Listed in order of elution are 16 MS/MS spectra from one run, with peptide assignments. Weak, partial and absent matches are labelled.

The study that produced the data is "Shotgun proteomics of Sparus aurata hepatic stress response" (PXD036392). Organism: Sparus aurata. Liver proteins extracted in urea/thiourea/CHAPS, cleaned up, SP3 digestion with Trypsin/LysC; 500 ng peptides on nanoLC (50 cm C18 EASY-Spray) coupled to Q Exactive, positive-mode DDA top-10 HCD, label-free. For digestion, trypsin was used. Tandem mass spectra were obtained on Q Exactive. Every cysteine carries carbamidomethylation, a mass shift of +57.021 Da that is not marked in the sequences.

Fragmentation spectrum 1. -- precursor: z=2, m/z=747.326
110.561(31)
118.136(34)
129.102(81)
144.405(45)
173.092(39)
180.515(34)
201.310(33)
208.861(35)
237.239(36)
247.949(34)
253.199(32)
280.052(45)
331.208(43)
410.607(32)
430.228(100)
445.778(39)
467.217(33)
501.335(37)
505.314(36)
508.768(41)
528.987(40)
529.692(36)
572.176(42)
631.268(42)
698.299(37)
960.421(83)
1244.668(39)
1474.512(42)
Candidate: not identified

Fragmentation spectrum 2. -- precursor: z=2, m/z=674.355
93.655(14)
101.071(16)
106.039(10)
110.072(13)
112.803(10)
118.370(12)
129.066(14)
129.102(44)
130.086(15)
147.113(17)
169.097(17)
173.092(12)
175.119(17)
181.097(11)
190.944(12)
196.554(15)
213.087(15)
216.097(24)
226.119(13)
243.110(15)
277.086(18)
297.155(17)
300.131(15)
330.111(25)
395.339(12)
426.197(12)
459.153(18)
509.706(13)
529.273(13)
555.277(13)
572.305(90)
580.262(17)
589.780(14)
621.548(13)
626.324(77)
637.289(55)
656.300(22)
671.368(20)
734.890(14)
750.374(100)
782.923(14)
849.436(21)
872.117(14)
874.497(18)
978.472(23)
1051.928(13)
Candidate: no peptide assigned

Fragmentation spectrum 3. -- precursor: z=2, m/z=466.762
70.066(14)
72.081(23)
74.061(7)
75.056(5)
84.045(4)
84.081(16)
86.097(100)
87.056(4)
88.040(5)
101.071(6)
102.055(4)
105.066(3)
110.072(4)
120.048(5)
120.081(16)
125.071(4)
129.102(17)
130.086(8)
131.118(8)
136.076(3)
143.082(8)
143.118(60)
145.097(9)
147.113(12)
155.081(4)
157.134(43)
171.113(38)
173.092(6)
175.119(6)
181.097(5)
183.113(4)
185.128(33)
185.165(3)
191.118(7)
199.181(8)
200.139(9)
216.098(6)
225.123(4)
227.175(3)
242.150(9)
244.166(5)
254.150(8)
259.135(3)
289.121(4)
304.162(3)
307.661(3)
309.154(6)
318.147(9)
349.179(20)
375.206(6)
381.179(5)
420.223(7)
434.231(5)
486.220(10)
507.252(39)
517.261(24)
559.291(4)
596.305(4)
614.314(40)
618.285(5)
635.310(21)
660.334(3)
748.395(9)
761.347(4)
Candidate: ALLQSSASR, 80%
Fragment assignments: 175.12 y1; 420.22 y4; 507.25 y5; 635.31 y6; 748.40 y7; 185.13 b2; 618.29 y6-NH3; 309.15 y6-H2O²⁺; 157.13 a2; 84.05 immonium Q-NH3; 86.10 immonium L/I; 101.07 immonium Q

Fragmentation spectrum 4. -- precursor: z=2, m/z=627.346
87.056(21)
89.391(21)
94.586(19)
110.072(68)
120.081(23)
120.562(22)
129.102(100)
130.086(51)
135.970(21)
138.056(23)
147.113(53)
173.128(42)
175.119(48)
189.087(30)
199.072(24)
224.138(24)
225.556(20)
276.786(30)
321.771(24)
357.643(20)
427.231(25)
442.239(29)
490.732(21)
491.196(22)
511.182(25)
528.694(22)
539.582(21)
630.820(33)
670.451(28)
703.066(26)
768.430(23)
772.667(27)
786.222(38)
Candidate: no peptide assigned

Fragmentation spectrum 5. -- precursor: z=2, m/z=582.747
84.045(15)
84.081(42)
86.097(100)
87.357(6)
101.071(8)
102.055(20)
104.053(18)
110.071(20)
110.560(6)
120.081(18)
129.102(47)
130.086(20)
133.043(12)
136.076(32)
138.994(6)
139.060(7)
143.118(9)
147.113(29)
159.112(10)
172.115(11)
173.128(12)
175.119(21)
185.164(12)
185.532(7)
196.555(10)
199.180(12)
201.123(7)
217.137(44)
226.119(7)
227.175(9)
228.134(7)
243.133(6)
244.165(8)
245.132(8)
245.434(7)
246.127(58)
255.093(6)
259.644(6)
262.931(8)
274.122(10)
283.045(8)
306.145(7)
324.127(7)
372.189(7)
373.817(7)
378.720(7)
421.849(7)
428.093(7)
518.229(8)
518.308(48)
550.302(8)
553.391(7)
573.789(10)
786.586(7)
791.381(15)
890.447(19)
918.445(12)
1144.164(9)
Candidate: not identified

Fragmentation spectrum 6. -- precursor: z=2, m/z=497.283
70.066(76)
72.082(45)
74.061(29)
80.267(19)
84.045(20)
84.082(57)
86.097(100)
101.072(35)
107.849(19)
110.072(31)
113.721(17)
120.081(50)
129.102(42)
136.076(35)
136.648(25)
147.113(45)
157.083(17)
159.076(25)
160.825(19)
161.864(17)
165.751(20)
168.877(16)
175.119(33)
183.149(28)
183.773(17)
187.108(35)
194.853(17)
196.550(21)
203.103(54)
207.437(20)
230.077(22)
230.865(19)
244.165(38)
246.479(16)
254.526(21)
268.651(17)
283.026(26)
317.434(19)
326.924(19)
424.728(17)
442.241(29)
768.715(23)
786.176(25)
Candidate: none found

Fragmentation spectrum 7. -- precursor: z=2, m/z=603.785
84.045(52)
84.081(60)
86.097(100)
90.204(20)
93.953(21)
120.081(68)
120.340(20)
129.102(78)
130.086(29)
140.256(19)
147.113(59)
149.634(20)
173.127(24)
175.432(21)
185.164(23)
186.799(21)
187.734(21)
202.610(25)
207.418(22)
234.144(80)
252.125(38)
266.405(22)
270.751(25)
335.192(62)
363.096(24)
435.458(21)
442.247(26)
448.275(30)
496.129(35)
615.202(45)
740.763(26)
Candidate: not identified

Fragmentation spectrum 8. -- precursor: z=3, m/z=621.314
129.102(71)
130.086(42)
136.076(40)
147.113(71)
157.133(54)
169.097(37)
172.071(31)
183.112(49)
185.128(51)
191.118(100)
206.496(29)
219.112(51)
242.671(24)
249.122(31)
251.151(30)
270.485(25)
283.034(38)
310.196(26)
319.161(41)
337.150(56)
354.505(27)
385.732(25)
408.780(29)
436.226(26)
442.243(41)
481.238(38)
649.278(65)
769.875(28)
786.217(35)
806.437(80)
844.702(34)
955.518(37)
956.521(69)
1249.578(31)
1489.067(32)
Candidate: no peptide assigned

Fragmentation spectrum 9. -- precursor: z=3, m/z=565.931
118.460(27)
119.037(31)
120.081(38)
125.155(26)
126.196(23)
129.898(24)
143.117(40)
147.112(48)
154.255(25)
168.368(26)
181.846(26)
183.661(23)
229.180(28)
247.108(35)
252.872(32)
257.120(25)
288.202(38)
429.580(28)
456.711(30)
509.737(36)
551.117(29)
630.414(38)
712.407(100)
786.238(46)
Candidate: unassigned

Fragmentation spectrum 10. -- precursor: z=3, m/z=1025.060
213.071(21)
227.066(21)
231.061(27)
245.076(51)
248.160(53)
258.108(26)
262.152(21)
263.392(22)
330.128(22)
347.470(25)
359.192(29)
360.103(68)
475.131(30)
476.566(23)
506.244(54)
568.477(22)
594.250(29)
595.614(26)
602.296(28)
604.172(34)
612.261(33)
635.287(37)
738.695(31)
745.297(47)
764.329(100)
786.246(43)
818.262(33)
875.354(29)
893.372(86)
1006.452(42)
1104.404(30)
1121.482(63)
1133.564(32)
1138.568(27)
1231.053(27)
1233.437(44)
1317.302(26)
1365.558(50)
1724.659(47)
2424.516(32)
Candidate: unknown

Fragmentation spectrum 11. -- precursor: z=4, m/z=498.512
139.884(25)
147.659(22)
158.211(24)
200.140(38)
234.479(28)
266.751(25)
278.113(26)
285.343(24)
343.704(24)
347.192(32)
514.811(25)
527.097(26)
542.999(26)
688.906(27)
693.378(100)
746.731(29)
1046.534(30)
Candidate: YNLTNCLSPPGKVTEAVK, 55%
Fragment assignments: 693.38 y13²⁺; 278.11 b2

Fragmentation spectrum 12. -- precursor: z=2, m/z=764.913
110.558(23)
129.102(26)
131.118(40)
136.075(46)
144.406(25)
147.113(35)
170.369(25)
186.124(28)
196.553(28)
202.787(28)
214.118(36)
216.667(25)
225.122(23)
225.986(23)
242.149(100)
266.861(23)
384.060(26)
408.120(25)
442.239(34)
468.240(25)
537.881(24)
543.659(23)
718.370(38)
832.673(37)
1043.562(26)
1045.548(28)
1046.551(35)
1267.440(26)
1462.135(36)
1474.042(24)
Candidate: unassigned

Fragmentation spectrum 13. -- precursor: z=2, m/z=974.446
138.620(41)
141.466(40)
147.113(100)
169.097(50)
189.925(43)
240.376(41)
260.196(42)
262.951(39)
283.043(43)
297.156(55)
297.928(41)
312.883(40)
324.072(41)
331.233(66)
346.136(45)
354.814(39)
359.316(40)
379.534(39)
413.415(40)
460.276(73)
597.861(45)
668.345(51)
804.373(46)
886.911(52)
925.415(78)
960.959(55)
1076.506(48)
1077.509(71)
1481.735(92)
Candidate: none found

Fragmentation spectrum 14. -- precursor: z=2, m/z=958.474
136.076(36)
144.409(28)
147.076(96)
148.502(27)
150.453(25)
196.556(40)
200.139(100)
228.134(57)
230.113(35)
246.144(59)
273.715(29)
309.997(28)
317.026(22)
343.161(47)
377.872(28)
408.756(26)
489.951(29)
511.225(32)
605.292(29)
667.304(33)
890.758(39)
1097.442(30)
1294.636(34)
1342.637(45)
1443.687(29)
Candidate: NIDYVAESIHEAVTQVQ, 90%
Theoretical neutral mass: 1914.9323 Da; From protein: Aspartate aminotransferase (GOT1, A0A671W439); Location: 394-410; Order taken from the database: N1-I2, Y4-V5, A6-A12, V13-Q15
Fragment assignments: 147.08 y1; 246.14 y2; 228.13 b2; 343.16 b3; 605.29 b5; 1342.64 b12; 1294.64 y12-NH3; 200.14 a2; 230.11 int. TQ; 136.08 immonium Y

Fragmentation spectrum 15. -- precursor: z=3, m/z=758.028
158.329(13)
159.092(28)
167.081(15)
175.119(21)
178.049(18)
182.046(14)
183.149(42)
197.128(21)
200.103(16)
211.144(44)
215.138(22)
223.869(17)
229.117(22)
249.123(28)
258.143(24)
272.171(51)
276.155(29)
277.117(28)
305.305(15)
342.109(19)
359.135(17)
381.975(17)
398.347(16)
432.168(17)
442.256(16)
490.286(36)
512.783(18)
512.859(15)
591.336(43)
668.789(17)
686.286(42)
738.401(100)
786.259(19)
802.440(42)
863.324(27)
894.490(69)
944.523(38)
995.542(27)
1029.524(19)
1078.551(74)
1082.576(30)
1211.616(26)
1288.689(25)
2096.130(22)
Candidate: none found

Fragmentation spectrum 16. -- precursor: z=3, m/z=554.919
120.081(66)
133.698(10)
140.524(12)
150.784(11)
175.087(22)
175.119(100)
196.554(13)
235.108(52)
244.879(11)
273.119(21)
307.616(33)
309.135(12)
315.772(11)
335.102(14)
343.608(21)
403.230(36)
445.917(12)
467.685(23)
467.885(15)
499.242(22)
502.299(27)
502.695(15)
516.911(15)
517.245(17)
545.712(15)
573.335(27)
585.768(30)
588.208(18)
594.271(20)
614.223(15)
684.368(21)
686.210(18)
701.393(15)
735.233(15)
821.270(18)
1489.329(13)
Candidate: not identified